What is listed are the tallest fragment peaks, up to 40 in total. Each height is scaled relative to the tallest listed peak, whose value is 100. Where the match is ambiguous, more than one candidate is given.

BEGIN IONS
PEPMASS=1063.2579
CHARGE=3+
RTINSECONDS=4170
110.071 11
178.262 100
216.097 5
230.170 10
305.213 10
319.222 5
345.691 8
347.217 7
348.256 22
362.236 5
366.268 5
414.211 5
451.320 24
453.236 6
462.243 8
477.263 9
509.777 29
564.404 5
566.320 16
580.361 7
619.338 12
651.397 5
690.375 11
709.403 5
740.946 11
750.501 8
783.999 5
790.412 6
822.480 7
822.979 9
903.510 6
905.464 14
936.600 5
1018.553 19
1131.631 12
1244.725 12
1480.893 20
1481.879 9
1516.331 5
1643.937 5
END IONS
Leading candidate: [TMTpro]-GDAAASQLILYHYPELK[TMTpro]EEK[TMTpro] (90%)
Chemical formula: C127[13C]21H234N28[15N]6O42
Theoretical neutral mass: 3186.7747 Da
Precursor mass error: -7.1 ppm
Matched intensity: 43%
Bonds covered: 13 of 19
Taxon: Mus musculus
Residues whose order the peaks leave open: S6-Q7, Y11-H12, P14-K17
Fragment ions:
- y1, 451.320
- y7, 1480.893
- b8, 1018.553
- b7, 905.464
- b9, 1131.631
- b4, 619.338
- b10, 1244.725
- imm(H), 110.071
- y7^2+, 740.946
- b5, 690.375
- cleaved tag, 305.213
- y8^2+ isotope, 822.979
- b2, 477.263
- y8^2+, 822.480
- y2, 580.361
- b1, 362.236
- LYH internal, 414.211
- y3, 709.403
- y8, 1643.937

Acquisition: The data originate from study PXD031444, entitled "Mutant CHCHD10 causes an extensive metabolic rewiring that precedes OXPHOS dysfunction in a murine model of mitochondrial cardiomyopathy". The sample was sourced from Mus musculus. Conditions of this sample: material: heart. Digestion: trypsin. The fragmentation method was HCD, and the measurements were made on Orbitrap Fusion Lumos.